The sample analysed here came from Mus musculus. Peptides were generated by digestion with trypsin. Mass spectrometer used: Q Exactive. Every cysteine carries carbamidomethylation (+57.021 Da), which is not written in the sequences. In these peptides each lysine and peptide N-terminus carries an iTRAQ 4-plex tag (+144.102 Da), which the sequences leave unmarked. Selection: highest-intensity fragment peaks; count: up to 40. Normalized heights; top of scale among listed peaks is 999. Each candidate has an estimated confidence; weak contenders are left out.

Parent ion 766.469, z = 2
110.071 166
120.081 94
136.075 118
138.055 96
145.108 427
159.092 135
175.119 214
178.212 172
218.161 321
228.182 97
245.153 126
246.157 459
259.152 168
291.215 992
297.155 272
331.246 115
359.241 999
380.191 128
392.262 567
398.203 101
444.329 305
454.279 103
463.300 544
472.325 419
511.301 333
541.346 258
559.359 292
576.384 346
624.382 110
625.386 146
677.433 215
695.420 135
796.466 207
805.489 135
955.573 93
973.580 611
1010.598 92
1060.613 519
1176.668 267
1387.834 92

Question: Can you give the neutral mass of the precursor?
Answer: 1530.923 Da [(m/z − 1.00728) × 2].

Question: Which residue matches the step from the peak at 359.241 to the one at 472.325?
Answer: Between the peaks lies a gap of 113.084, matching leucine or isoleucine (L/I), for which the residue mass is 113.084.

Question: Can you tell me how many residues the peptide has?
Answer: It contains 12 residues.

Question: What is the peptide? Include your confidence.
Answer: TLISPAQTLATK
Estimated confidence: 0.99

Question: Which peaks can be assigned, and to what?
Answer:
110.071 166 ?
120.081 94 ?
136.075 118 ?
138.055 96 ?
145.108 427 tag ion
159.092 135 ?
175.119 214 ?
178.212 172 ?
218.161 321 a1
228.182 97 ?
245.153 126 ?
246.157 459 b1
259.152 168 ?
291.215 992 y1
297.155 272 PAQ internal
331.246 115 a2
359.241 999 b2
380.191 128 ?
392.262 567 y2
398.203 101 PAQT internal
444.329 305 a3
454.279 103 ?
463.300 544 y3
472.325 419 b3
511.301 333 ?
541.346 258 b4-H2O
559.359 292 b4
576.384 346 y4
624.382 110 ?
625.386 146 ?
677.433 215 y5
695.420 135 ?
796.466 207 ?
805.489 135 y6
955.573 93 y8-H2O
973.580 611 y8
1010.598 92 ?
1060.613 519 y9
1176.668 267 ?
1387.834 92 ?

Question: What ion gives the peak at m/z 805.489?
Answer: m/z 805.489, ion y6, the last 6 residues (QTLATK), charge 1+.

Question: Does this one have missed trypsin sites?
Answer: Zero.

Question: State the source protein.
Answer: T-complex protein 11 (Tcp11, Q01755), residues 551 to 562.